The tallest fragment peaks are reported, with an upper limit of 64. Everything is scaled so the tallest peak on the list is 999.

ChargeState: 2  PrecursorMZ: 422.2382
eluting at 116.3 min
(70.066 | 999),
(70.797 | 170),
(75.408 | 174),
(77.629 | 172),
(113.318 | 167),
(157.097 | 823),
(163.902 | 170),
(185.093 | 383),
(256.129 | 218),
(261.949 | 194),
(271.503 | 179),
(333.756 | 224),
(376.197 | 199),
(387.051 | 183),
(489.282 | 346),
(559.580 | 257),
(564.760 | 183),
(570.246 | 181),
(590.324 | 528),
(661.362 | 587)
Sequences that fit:
  VGPTVQSR - leaning, 65%
Marked peaks: imm(P) = 70.066, b2 = 157.097, y5 = 590.324, y4 = 489.282, int GPT = 256.129

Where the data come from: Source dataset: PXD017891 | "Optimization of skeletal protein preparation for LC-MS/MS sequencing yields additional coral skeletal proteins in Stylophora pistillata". The sample is from Stylophora pistillata. Oxidatively cleaned skeleton powder decalcified in 0.5 M acetic acid, lyophilized, then desalted on 3 kDa filters or precipitated with acetone; soluble and insoluble fractions separated; S-trap trypsin digestion; nanoAcquity C18 nanoLC, Orbitrap Fusion Lumos DDA with HCD. Conditions of this sample: material: skeleton organic matrix; extract: water-insoluble organic matrix (ISOM). The digest was prepared with trypsin. Instrument used: Orbitrap Fusion Lumos.